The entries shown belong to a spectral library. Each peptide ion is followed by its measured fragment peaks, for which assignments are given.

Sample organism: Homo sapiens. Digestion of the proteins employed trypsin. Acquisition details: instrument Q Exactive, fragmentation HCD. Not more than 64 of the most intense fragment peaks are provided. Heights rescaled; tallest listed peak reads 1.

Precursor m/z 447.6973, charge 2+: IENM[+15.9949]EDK
[102.055,0.065] "E immonium"
[129.102,0.120] "y1-H2O"
[130.086,0.065] "y1-NH3"
[147.112,0.129] "y1"
[149.023,0.014]
[170.092,0.016]
[181.060,0.012]
[197.128,0.035]
[198.087,0.023]
[209.416,0.017]
[215.139,0.746] "a2"
[226.082,0.018] "int EN-H2O"
[226.118,0.013]
[243.134,0.332] "b2"
[244.093,0.021] "int EN"
[262.085,0.085] "int NM[+15.9949]"
[262.139,0.213] "y2"
[277.085,0.022] "int M[+15.9949]E"
[277.608,0.017]
[303.882,0.018]
[309.119,0.016]
[327.130,0.014]
[328.112,0.014]
[332.632,0.019]
[341.637,0.022]
[350.150,0.050]
[357.176,0.038] "b3"
[361.026,0.039]
[373.116,0.079] "int ENM[+15.9949]-H2O"
[373.171,0.131] "y3-H2O"
[374.102,0.033] "int M[+15.9949]ED-H2O"
[391.127,0.047] "int ENM[+15.9949]"
[391.181,0.116] "y3"
[392.111,0.041] "int M[+15.9949]ED"
[397.685,0.037]
[429.686,0.023]
[430.230,0.013]
[442.155,0.020]
[474.219,0.100] "y4-CH4SO"
[502.162,0.014]
[506.154,0.054] "int NM[+15.9949]ED"
[538.216,0.122] "y4"
[553.227,0.013]
[561.236,0.014]
[571.236,0.134]
[588.261,0.618] "y5-CH4SO"
[600.159,0.020]
[617.228,0.013]
[631.266,0.014]
[634.250,0.036] "y5-H2O"
[635.235,0.135] "y5-NH3"
[652.259,0.819] "y5"
[663.225,0.017]
[690.280,0.013]
[699.293,0.285]
[700.285,0.110]
[717.303,0.796] "y6-CH4SO"
[745.283,0.013]
[746.266,0.019]
[763.290,0.276] "y6-H2O"
[764.284,0.097]
[765.276,0.012]
[781.301,1.000] "y6"
[792.274,0.016]
Assignment confidence: 99%

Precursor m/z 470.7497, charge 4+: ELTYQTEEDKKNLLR
[101.071,0.172] "Q immonium"
[102.055,0.190] "a1"
[129.066,0.115]
[129.102,0.399]
[130.086,0.178]
[136.075,1.000] "Y immonium"
[141.066,0.089]
[158.092,0.096] "y1-NH3"
[175.119,0.519] "y1"
[181.097,0.181]
[185.092,0.091]
[197.128,0.715]
[199.108,0.072]
[203.102,0.119] "int TE-CO"
[213.087,0.076] "int TE-H2O"
[215.139,0.557] "a2"
[217.118,0.193]
[219.113,0.059]
[225.123,0.201] "b2-H2O"
[229.129,0.113]
[231.098,0.120] "int TE"
[237.123,0.892] "int TY-CO"
[243.134,0.538] "b2"
[265.118,0.111] "int TY"
[288.203,0.146] "y2"
[292.128,0.106] "int YQ"
[294.181,0.061]
[322.216,0.058] "y5²⁺"
[326.170,0.174] "b3-H2O"
[347.167,0.241]
[356.218,0.059]
[357.221,0.164]
[376.212,0.069]
[377.750,0.068] "y6-NH3²⁺"
[386.263,0.386] "y6²⁺"
[401.286,0.140] "y3"
[443.228,0.188]
[443.776,0.171] "y7²⁺"
[446.576,0.083]
[446.905,0.138]
[452.581,0.133]
[452.909,0.254]
[460.250,0.246]
[499.292,0.320] "y8-H2O²⁺"
[501.259,0.144]
[508.297,0.301] "y8²⁺"
[515.329,0.433] "y4"
[563.813,0.268] "y9-H2O²⁺"
[572.818,0.243] "y9²⁺"
[573.327,0.210]
[614.338,0.080] "y10-H2O²⁺"
[623.342,0.676] "y10²⁺"
[643.423,0.433] "y5"
[661.348,0.061]
[669.359,0.137]
[669.854,0.336]
[678.366,0.250] "y11-H2O²⁺"
[678.859,0.685] "y11-NH3²⁺"
[687.371,0.245] "y11²⁺"
[724.385,0.522]
[768.901,0.098] "y12²⁺"
[771.518,0.201] "y6"
[886.544,0.153] "y7"
[1015.587,0.119] "y8"
Assignment confidence: 99%

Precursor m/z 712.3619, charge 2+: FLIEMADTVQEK
[101.071,0.063] "Q immonium"
[102.055,0.130] "E immonium"
[110.071,0.240]
[120.081,0.790] "F immonium"
[129.102,0.403] "y1-H2O"
[130.065,0.053]
[130.086,0.106] "y1-NH3"
[133.043,0.052]
[136.075,0.296]
[141.102,0.031]
[143.118,0.050]
[147.113,0.173] "y1"
[159.091,0.093]
[169.133,0.059]
[175.119,0.147]
[185.091,0.031]
[185.164,0.057]
[197.128,0.063]
[199.180,0.084]
[201.123,0.079] "int TV"
[213.086,0.061]
[215.139,0.156] "int IE-CO"
[216.097,0.053]
[227.102,0.061]
[228.134,0.031] "int VQ"
[230.113,0.052]
[233.165,1.000] "a2"
[240.134,0.062]
[243.134,0.264] "int IE"
[256.165,0.074]
[258.145,0.093] "y2-H2O"
[261.159,0.792] "b2"
[276.155,0.072] "y2"
[284.196,0.060]
[287.135,0.058]
[303.876,0.078]
[327.201,0.050]
[340.160,0.063]
[355.233,0.052]
[358.171,0.089]
[374.242,0.119] "b3"
[386.203,0.125] "y3-H2O"
[387.186,0.167] "y3-NH3"
[404.213,0.201] "y3"
[429.209,0.064]
[453.245,0.031]
[500.245,0.067]
[503.281,0.146] "b4"
[542.291,0.065]
[604.329,0.194] "y5"
[639.310,0.052]
[641.360,0.051]
[719.354,0.222] "y6"
[739.365,0.075]
[776.370,0.073]
[790.392,0.393] "y7"
[835.429,0.224]
[867.458,0.073]
[889.457,0.093]
[921.432,0.560] "b8"
[929.474,0.032]
[1032.462,0.118] "y9-H2O"
[1050.475,0.593] "y9"
[1163.559,0.463] "y10"
Assignment confidence: 99%